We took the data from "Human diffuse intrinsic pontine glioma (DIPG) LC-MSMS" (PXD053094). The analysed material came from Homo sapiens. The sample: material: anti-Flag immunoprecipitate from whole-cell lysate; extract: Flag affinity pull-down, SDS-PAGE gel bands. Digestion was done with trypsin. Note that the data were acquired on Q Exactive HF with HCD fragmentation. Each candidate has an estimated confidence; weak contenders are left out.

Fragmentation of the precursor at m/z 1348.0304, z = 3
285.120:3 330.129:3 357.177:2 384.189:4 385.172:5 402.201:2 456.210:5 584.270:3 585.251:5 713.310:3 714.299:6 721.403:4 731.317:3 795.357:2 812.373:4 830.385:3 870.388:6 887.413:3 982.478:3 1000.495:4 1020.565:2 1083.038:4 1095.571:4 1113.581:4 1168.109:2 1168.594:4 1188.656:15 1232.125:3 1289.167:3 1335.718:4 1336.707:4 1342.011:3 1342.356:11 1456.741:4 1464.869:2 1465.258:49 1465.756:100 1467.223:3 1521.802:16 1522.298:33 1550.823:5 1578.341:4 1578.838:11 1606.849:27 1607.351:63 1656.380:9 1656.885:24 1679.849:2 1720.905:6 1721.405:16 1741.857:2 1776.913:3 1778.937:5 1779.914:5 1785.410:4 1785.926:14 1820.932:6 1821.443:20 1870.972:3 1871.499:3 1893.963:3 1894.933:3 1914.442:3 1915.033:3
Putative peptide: QSSVAEEVGLLPQQIQAVRDDVESQFPAWISQFLAR (99%)
Modified residues: none
Elemental formula: C180H281N49O57
Calculated monoisotopic mass: 4041.0596 Da
Error: +2.4 ppm
Intensity explained: 93%
Bond coverage: 19 of 35
Protein's organism: Homo sapiens
Order not shown by the fragments: Q1-V4, P12-I15, R19-D20, D21-V22, S24-Q25, P27-A28, W29-I30, S31-R36
Peak annotations: b3-H2O 285.12; int AEE 330.13; b4-H2O 384.19; b4-NH3 385.17; b4 402.20; b5-NH3 456.21; b6-H2O 584.27; b6-NH3 585.25; b7-H2O 713.31; b7-NH3 714.30; y6 721.40; b7 731.32; b8-H2O 812.37; b8 830.39; b9-NH3 870.39; b9 887.41; b10-H2O 982.48; b10 1000.50; y8 1020.57; y18²⁺ 1083.04; b11-H2O 1095.57; b11 1113.58; y20²⁺ 1168.11; y10 1188.66; y21²⁺ 1232.13; y11 1335.72; precursor-H2O³⁺ 1342.01; precursor-NH3³⁺ 1342.36; y25-NH3²⁺ 1456.74; y25²⁺ 1465.26; y25²⁺ 13C 1465.76; b27-H2O²⁺ 1467.22; y26²⁺ 1521.80; y26²⁺ 13C 1522.30; y13 1550.82; y27²⁺ 1578.34; y27²⁺ 13C 1578.84; y28²⁺ 1606.85; y28²⁺ 13C 1607.35; y29²⁺ 1656.38; y29²⁺ 13C 1656.89; y14 1679.85; y30²⁺ 1720.91; y30²⁺ 13C 1721.41; y31-NH3²⁺ 1776.91; b17 1778.94; y31²⁺ 1785.41; y31²⁺ 13C 1785.93; y32²⁺ 1820.93; y32²⁺ 13C 1821.44; y16 1893.96